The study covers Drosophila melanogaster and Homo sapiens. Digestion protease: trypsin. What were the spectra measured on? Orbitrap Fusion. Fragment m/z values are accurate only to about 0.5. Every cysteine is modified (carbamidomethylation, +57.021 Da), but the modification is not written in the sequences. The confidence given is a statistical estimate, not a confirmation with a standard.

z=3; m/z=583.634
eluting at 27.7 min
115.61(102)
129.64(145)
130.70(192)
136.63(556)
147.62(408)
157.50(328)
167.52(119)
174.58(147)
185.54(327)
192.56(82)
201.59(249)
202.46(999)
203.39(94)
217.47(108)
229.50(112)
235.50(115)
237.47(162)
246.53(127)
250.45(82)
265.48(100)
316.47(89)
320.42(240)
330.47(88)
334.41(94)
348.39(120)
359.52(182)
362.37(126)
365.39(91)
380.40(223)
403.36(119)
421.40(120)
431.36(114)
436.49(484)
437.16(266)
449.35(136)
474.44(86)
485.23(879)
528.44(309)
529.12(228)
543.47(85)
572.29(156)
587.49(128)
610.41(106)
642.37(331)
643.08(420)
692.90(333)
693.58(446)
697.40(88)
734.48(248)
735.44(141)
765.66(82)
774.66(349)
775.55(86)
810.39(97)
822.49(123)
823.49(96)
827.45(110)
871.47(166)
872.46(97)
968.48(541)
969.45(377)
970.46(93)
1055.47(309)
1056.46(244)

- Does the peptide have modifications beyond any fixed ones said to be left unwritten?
  No modifications to list.

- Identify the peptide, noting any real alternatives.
  #1 SNYTDISPHFLDLVK: near certain, 99%

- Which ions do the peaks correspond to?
  436.49 (y7²⁺) | 474.44 (y4) | 485.23 (y8²⁺) | 528.44 (y9²⁺) | 587.49 (y5) | 642.37 (y11²⁺) | 692.90 (y12²⁺) | 734.48 (y6) | 735.44 (y6 iso1) | 774.66 (y13²⁺) | 871.47 (y7) | 872.46 (y7 iso1) | 968.48 (y8) | 969.45 (y8 iso1) | 1055.47 (y9) | 1056.46 (y9 iso1)